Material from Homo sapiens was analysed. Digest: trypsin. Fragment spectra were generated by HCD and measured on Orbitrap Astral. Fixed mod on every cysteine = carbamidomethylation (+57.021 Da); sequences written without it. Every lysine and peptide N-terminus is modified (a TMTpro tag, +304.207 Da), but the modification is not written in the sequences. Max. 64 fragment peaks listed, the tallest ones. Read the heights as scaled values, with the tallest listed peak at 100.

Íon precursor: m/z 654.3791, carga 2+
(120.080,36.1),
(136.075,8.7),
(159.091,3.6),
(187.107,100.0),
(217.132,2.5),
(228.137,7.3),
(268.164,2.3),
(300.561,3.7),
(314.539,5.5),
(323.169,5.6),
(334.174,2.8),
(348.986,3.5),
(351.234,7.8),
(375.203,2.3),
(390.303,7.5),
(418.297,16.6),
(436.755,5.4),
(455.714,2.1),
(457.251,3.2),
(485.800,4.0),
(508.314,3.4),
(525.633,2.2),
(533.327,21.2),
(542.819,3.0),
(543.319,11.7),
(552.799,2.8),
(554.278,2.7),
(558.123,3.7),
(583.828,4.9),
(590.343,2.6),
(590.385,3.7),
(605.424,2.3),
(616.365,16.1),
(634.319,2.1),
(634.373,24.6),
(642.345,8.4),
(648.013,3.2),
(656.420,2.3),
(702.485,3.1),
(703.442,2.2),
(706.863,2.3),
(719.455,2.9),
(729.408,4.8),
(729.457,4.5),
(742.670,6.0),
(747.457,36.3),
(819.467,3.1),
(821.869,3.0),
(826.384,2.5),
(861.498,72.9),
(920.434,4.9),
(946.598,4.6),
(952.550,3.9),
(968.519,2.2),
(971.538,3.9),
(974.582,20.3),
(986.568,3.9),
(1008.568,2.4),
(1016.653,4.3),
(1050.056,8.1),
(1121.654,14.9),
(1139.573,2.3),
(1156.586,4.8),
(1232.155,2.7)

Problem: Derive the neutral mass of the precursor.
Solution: 1306.744 Da, where the mass equals 2 times (m/z − 1.00728).

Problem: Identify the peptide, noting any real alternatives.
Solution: IDTINLFPA [99%]

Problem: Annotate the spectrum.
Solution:
187.107 → y2
861.498 → b5
747.457 → b4
120.080 → imm F
634.373 → b3
533.327 → b2
974.582 → b6
418.297 → b1
616.365 → b3-H2O
1121.654 → b7
390.303 → a1
334.174 → y3
375.203 → int(NLF)